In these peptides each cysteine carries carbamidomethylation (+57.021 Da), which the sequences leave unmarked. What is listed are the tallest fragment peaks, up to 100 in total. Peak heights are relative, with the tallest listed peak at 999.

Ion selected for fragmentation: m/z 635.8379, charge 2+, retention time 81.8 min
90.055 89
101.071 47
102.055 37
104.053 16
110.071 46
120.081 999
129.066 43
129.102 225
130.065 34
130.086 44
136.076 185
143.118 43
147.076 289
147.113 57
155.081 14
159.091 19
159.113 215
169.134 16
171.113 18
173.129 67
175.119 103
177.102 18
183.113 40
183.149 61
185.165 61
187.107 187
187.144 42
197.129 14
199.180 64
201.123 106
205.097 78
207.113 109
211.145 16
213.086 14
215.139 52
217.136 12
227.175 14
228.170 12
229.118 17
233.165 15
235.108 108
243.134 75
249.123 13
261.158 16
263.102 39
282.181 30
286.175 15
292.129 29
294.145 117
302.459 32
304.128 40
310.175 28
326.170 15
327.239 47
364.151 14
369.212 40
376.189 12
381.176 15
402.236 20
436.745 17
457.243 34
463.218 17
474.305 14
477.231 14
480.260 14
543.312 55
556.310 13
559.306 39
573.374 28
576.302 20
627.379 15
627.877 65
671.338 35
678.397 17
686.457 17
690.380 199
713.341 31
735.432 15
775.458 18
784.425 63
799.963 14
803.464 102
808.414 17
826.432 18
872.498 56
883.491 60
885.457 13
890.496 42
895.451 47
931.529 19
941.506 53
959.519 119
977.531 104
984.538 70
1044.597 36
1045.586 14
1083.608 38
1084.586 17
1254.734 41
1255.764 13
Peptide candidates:
- KVVTDFLSSFGA - 0.99
Calculated monoisotopic mass: 1269.6605 Da | Error: +0.6 ppm | Matched intensity: 41% | Bonds covered: 9 of 11 | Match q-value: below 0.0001 | Source protein: ATP synthase subunit alpha (100118763, A0A7M6UW39) | Protein positions: 535-546 | Precursor neutral mass: 1269.661 Da | Order taken from the database: K1-V2, T4-D5
Peaks accounted for:
- y1, 90.055
- imm. F, 120.081
- y2-18, 129.066
- y2, 147.076
- b2-17, 211.145
- b2, 228.170
- int. SFG, 292.129
- y3, 294.145
- b3, 327.239
- int. TDF, 364.151
- int. DFL, 376.189
- y4, 381.176
- b7^2+, 402.236
- b8-18^2+, 436.745
- int. VTDF, 463.218
- int. TDFL, 477.231
- b9-18^2+, 480.260
- b5, 543.312
- b6, 690.380
- b7, 803.464
- b8, 890.496
- b9-18, 959.519
- b9, 977.531
Probably co-isolated: SVVTVIDVFYK [z=2] - y1 147.113, b2 187.107, b3 286.175, y2 310.175, y3 457.243, y4 556.310, y5 671.338, y6 784.425, y7 883.491, y8 984.538, y9 1083.608

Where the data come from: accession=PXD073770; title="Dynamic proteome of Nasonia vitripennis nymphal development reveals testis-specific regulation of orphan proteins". Sampled organism(s): Nasonia vitripennis. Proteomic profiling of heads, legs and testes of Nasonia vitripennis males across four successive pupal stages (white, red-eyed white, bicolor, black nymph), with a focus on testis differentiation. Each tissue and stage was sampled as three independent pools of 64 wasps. Proteins were subjected to digestion with trypsin. Tandem mass spectra were obtained on Q Exactive HF.